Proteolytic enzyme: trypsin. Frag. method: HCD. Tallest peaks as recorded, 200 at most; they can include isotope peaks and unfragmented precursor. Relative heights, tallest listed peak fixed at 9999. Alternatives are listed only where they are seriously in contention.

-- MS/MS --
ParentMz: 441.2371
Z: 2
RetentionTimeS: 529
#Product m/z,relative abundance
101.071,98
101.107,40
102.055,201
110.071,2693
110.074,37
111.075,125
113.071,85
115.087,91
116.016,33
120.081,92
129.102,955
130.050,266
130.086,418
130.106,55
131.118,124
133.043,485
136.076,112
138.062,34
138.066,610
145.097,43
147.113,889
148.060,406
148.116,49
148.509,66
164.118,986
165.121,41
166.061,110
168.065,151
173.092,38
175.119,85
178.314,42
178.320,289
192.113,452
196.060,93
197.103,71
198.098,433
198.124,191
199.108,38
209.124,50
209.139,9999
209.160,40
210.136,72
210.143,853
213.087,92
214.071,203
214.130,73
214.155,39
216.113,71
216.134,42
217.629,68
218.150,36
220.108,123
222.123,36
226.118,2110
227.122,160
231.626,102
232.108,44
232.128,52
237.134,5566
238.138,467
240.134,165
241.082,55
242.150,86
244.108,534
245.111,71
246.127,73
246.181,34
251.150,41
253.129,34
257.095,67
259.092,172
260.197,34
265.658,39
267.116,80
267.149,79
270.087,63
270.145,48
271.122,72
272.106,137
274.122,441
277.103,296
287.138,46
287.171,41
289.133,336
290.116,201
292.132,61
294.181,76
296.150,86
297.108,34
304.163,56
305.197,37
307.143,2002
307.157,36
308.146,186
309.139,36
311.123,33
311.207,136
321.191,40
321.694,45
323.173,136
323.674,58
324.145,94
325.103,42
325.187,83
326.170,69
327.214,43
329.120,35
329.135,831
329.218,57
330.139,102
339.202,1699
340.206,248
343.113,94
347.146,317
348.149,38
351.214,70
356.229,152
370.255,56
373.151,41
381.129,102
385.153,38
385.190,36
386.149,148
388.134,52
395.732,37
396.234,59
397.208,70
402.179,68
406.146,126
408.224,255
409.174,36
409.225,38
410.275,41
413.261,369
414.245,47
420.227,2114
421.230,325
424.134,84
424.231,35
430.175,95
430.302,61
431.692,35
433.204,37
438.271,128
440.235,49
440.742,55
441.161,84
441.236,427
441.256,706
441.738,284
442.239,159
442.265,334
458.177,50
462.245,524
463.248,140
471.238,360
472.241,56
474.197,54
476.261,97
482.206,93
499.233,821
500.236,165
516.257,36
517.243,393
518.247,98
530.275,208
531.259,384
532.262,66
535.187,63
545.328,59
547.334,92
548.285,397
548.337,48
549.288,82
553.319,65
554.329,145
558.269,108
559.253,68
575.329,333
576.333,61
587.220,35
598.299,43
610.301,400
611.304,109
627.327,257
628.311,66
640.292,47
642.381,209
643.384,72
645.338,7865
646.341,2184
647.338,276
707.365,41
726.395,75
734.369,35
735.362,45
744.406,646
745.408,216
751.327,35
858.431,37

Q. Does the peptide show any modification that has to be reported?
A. Yes. The peptide carries the following: carbamidomethylation on C6.

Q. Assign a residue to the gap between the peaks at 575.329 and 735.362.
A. That is a gap of 160.033, so it matches cysteine (C) with carbamidomethylation (residue mass 160.031).

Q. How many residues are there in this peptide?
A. 7 residues long.

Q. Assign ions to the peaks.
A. 147.113 -> y1 +K; 307.143 -> y2 +C[Carbamidomethyl]; 420.227 -> y3 +L; 548.285 -> y4 +Q; 645.338 -> y5 +P; 323.173 -> y5++; 744.406 -> y6 +V; 237.134 -> b2 +HV; 462.245 -> b4 +PQ; 231.626 -> b4++; 575.329 -> b5 +L; 735.362 -> b6 +C[Carbamidomethyl]; 129.102 -> y1-H2O; 130.086 -> y1-NH3; 289.133 -> y2-H2O; 290.116 -> y2-NH3; 530.275 -> y4-H2O; 531.259 -> y4-NH3; 628.311 -> y5-NH3; 209.139 -> a2; 547.334 -> a5; 707.365 -> a6; 441.236 -> precursor++; 198.124 -> internal PQ-CO; 214.155 -> internal QL-CO; 226.118 -> internal PQ; 242.150 -> internal QL; 246.127 -> internal LC[Carbamidomethyl]-CO; 274.122 -> internal LC[Carbamidomethyl]; 325.187 -> internal VPQ; 339.202 -> internal PQL; 402.179 -> internal QLC[Carbamidomethyl]; 438.271 -> internal VPQL; 499.233 -> internal PQLC[Carbamidomethyl]; 101.071 -> immonium Q; 101.107 -> immonium K; 110.071 -> immonium H; 133.043 -> immonium C(cam); 111.075 -> immonium H 13C; 130.106 -> y1-H2O 13C; 148.116 -> y1 13C; 210.143 -> a2 13C; 227.122 -> internal PQ 13C; 232.128 -> b4++ 13C; 238.138 -> b2 13C; 308.146 -> y2 13C; 323.674 -> y5++ 13C; 340.206 -> internal PQL 13C; 421.230 -> y3 13C; 441.738 -> precursor++ 13C; 442.239 -> precursor++ 13C2; 463.248 -> b4 13C; 500.236 -> internal PQLC[Carbamidomethyl] 13C; 532.262 -> y4-NH3 13C; 548.337 -> a5 13C; 549.288 -> y4 13C; 576.333 -> b5 13C; 646.341 -> y5 13C; 647.338 -> y5 13C2; 745.408 -> y6 13C

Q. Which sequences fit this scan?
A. HVPQLC[Carbamidomethyl]K, probability 99%